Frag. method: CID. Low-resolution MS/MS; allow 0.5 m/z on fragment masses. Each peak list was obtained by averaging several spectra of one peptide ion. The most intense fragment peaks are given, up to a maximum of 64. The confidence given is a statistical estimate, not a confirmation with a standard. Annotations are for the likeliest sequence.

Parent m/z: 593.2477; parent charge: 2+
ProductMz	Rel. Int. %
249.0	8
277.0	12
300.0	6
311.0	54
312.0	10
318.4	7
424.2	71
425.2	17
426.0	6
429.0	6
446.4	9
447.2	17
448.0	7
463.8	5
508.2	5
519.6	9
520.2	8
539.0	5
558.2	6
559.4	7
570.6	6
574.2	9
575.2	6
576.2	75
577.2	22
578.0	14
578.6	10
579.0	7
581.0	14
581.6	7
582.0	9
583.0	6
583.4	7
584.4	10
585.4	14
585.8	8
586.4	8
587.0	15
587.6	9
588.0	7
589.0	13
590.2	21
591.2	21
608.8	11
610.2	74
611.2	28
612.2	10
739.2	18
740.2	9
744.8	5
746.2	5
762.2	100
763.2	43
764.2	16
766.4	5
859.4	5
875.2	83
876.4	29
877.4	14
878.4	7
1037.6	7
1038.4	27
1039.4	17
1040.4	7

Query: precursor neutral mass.
It comes to 1184.481 Da, via (m/z − 1.00728) × 2.

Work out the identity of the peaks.
311.0  y2
424.2  y3
610.2  y4
739.2  y5
447.2  b4
576.2  b5
762.2  b6
875.2  b7
1038.4  b8
429.0  b4-H2O
558.2  b5-H2O
584.4  precursor-H2O++
425.2  y3 iso1
577.2  b5 iso1
611.2  y4 iso1
740.2  y5 iso1
763.2  b6 iso1
1039.4  b8 iso1

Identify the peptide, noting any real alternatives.
SC(+57.02)AQEWIYE
P(correct): 0.99